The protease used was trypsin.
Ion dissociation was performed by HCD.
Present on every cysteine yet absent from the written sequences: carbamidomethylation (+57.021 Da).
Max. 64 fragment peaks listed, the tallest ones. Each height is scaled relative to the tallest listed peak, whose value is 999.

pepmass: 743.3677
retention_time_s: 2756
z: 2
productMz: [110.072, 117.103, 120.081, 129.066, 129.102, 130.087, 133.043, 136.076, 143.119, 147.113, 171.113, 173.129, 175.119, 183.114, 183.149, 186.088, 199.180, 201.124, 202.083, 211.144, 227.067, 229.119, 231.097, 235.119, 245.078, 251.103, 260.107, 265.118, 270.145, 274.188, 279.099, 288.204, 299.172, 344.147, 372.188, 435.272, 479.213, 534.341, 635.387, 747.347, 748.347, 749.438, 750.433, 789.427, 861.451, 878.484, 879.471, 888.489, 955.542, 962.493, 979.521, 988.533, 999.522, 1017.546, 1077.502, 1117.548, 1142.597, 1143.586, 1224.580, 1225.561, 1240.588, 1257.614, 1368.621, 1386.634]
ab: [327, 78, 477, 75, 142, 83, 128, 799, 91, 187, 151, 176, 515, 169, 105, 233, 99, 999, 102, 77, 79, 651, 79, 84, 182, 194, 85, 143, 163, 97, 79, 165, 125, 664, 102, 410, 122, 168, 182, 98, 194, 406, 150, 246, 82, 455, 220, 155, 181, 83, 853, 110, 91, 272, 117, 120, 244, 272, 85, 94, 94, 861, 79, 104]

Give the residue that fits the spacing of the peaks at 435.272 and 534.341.
The observed gap, 99.069, agrees with the residue mass of valine (V), 99.068.

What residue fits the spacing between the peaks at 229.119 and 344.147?
Measured gap 115.028 versus residue mass 115.027: a match to aspartate (D).

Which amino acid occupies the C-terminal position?
Arginine [R].

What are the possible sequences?
VEDYTENTVFLR 0.99

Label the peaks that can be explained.
a2: 201.124
y10: 1257.614
y8: 979.521
immonium Y: 136.076
b3: 344.147
b2: 229.119
y1: 175.119
immonium F: 120.081
y3: 435.272
y6: 749.438
y9: 1142.597
int DY-CO: 251.103
int ED: 245.078
y5: 635.387
y4: 534.341
y2: 288.204
int YT: 265.118
y10-NH3: 1240.588
y8-NH3: 962.493
y7-NH3: 861.451
int TE: 231.097
int DY: 279.099
int ED-H2O: 227.067